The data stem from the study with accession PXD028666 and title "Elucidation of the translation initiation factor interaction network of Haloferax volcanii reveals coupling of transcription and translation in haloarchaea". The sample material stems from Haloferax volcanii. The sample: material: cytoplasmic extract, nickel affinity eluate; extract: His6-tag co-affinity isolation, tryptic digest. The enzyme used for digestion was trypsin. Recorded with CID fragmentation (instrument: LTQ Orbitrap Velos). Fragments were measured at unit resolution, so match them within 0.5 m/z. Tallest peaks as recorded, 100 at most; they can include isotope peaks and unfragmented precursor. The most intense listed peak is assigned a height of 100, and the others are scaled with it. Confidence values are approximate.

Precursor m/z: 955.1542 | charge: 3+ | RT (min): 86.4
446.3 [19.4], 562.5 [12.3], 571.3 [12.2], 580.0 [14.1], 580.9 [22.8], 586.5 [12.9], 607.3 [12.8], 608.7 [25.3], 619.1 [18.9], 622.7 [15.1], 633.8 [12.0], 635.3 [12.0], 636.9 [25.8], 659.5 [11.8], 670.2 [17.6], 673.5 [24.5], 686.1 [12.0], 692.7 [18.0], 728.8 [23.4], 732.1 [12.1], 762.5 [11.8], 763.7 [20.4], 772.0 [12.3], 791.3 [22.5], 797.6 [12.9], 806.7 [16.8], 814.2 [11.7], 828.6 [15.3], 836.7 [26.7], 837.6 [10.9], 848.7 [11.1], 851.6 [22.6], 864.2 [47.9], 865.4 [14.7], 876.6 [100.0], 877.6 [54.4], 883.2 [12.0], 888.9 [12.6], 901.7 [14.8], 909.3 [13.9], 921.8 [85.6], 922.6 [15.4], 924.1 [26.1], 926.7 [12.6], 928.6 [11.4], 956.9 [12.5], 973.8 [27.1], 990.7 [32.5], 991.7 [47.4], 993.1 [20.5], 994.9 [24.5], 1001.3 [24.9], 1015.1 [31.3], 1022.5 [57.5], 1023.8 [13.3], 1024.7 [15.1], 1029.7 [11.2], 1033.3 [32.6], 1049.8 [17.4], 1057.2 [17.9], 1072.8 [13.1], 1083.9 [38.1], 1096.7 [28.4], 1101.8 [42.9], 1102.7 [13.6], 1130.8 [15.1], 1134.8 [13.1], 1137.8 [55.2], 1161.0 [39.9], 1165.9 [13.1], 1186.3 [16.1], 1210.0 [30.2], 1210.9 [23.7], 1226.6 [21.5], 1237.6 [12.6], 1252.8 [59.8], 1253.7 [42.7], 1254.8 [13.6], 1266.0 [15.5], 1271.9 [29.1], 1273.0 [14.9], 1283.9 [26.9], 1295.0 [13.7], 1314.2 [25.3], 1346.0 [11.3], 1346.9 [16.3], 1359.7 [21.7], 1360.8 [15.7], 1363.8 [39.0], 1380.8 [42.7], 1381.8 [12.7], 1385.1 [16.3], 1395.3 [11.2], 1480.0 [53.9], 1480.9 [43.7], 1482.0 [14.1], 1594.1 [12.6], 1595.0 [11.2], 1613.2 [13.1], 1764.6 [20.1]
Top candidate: SIFERENPKGIIVQDDGEYAGVIGEK (99%)
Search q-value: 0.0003
Measured neutral mass: 2862.441 Da
Order not fixed by the main ion series: S1-N7, G17-E18, A20-V22, I23-G24, E25-K26
Peaks accounted for: 580.0 -> b10 2+; 673.5 -> y7; 806.7 -> b14 2+; 836.7 -> y8; 837.6 -> y8 13C; 848.7 -> a7; 864.2 -> b15 2+; 876.6 -> b7; 877.6 -> b7 13C; 921.8 -> b16 2+; 973.8 -> b8; 994.9 -> y19 2+; 1101.8 -> b9; 1102.7 -> b9 13C; 1137.8 -> y11; 1210.0 -> b22 2+; 1252.8 -> y12; 1253.7 -> y12 13C; 1271.9 -> b11; 1273.0 -> b11 13C; 1295.0 -> b24 2+; 1380.8 -> y13; 1381.8 -> y13 13C; 1385.1 -> b12; 1480.0 -> y14; 1480.9 -> y14 13C; 1594.1 -> b14-H2O; 1595.0 -> b14-H2O 13C